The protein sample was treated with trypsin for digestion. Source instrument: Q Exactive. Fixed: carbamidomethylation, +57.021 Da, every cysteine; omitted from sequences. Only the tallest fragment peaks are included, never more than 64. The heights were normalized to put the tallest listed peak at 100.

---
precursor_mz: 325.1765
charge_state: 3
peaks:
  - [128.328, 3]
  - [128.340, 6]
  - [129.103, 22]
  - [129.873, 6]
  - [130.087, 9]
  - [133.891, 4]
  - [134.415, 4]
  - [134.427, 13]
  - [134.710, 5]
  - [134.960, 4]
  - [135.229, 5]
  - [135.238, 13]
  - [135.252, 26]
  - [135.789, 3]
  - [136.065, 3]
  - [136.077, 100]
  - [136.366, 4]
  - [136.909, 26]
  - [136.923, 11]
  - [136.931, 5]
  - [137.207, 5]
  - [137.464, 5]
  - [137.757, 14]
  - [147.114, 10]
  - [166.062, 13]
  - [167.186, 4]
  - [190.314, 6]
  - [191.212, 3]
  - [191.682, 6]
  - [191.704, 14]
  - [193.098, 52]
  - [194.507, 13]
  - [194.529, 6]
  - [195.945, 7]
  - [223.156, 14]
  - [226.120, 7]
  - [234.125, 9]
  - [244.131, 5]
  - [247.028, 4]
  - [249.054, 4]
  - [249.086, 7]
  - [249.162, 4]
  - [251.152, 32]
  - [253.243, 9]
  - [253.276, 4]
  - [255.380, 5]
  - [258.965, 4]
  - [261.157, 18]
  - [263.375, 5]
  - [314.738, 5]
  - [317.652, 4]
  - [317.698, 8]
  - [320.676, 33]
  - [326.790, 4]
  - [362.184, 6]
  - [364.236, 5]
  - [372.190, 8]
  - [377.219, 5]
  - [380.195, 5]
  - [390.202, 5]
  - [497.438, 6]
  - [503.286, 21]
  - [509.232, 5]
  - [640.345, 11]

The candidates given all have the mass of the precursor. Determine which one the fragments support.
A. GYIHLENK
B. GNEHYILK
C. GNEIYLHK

Option A: GYIHLENK. Matching b and y ions: 7 for A, 1 for B and 1 for C.

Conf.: secure, 99%
Annotated peaks: {"immonium Y": 136.077, "a2": 193.098, "y5(2+)": 320.676, "y1-H2O": 129.103, "y4": 503.286, "y2": 261.157, "y5": 640.345, "y1": 147.114, "y1-NH3": 130.087, "y3-H2O": 372.190, "int(HLE-H2O)": 362.184, "int(IHL)": 364.236, "y6(2+)": 377.219, "y2-NH3": 244.131, "y3": 390.202, "int(HLE)": 380.195}